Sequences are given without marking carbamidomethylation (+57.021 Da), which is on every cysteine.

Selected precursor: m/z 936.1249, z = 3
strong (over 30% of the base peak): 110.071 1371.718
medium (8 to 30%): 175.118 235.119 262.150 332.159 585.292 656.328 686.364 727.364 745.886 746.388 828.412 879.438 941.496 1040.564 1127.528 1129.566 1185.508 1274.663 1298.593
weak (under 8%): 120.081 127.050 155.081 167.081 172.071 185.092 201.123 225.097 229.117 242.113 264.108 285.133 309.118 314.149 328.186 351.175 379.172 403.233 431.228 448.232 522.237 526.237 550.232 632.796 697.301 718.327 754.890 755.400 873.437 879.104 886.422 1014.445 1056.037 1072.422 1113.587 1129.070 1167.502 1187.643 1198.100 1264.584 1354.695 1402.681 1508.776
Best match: GNPGSHFCGGTLIHPSFVLTAAHCLR
ID confidence: 99%
Molecular formula: C123H188N38O34S2
Precursor mass error: -2.2 ppm
From protein: Myeloblastin (PRTN3, P24158)
Protein positions: 49-74
Organism: Homo sapiens
Neutral mass: 2805.353 Da
Order not shown by the fragments: G1-N2, P3-H6, C8-T11, C24-L25
Peak assignments:
imm H: 110.07
y(12): 1371.72
y(8): 941.50
y(7): 828.41
internal HP: 235.12
b(13): 1298.59
y(12)^2+: 686.36
y(6): 727.36
y(9): 1040.56
internal PSF: 332.16
y(5): 656.33
y(20)^2+ 13C: 1129.57
y(11): 1274.66
y(1): 175.12
y(13)-H2O^2+ 13C: 746.39
y(13)-H2O^2+: 745.89
b(12): 1185.51
y(4): 585.29
internal PSFV: 431.23
internal PSF-H2O: 314.15
y(10): 1187.64
y(13): 1508.78
imm F: 120.08
b(7): 697.30
b(2): 172.07
internal PS: 185.09
y(24)^3+: 879.10
internal PGSH: 379.17
y(12)-NH3: 1354.70
y(3): 448.23
b(6): 550.23
internal PGS: 242.11
b(14)^2+: 718.33
b(11): 1072.42
y(13)^2+: 754.89
y(20)^2+: 1129.07
b(12)-H2O: 1167.50
internal PGSHF: 526.24
internal PS-H2O: 167.08
internal PG: 155.08
b(4)-NH3: 309.12
a(6): 522.24
internal HF: 285.13
internal SH: 225.10

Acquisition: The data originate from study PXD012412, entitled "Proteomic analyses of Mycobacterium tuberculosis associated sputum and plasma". The study covers Mycobacterium tuberculosis and Homo sapiens. Proteins digested by filter-aided sample preparation (FASP) with trypsin; shotgun LC-MS/MS on an Ultimate 3000 nano-LC coupled to a Q Exactive mass spectrometer, data-dependent acquisition. Sample conditions: extract: FASP tryptic digest. Cleaved with trypsin. Instrument = Q Exactive; fragmentation = HCD.